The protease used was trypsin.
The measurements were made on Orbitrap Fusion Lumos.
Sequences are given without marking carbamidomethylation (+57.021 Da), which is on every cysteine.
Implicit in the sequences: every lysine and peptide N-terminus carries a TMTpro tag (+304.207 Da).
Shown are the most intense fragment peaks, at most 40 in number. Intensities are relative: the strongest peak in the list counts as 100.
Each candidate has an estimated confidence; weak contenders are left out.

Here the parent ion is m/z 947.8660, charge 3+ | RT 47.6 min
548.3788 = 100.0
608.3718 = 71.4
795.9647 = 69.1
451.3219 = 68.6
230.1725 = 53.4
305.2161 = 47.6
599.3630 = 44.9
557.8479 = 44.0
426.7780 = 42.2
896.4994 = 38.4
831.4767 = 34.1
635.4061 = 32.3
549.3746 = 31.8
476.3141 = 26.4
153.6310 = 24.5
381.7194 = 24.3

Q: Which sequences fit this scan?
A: KDVYTIFDAEVESTSPK 99%

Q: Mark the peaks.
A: y1 = 451.3219; y2 = 548.3788; y3 = 635.4061; b2^2 = 426.7780; b3^2 = 476.3141; b4^2 = 557.8479; b5^2 = 608.3718; b8^2 = 795.9647; b9^2 = 831.4767; b5-H2O^2 = 599.3630; intact tag = 305.2161

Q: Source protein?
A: Exocyst complex component 6B (Exoc6b, A6H5Z3), residues 247 to 263.

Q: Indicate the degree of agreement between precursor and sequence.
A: theoretical_mz=947.8616; error=+4.7 ppm.